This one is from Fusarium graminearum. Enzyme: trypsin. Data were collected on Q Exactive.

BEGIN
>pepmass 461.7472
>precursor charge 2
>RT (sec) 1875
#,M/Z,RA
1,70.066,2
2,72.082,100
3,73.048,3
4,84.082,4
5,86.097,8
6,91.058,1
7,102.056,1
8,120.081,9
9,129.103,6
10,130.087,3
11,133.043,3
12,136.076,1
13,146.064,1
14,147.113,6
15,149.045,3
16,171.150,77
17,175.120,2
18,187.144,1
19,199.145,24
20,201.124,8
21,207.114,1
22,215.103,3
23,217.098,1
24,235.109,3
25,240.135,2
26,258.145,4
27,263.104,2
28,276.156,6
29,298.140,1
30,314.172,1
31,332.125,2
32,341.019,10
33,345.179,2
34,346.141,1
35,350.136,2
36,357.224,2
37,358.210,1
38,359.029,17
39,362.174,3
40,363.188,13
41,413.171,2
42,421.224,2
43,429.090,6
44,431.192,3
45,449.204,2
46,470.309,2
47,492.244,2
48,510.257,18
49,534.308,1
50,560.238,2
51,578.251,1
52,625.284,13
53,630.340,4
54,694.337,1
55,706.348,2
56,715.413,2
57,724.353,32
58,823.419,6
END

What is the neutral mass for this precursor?
(m/z − 1.00728) × 2 = 921.480 Da.

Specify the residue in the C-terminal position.
K, lysine.

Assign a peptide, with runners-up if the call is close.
{"VVVDFSEK": "very strong, 99%"}

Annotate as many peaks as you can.
147.113 is y1 | 276.156 is y2 | 363.188 is y3 | 510.257 is y4 | 625.284 is y5 | 724.353 is y6 | 823.419 is y7 | 199.145 is b2 | 129.103 is y1-H2O | 130.087 is y1-NH3 | 258.145 is y2-H2O | 345.179 is y3-H2O | 492.244 is y4-H2O | 706.348 is y6-H2O | 171.150 is a2 | 207.114 is internal FS-CO | 215.103 is internal VD | 217.098 is internal FS-H2O | 235.109 is internal FS | 263.104 is internal DF | 314.172 is internal VVD | 332.125 is internal DFS-H2O | 350.136 is internal DFS | 362.174 is internal VDF | 449.204 is internal VDFS | 72.082 is immonium V | 84.082 is immonium K-NH3 | 102.056 is immonium E | 120.081 is immonium F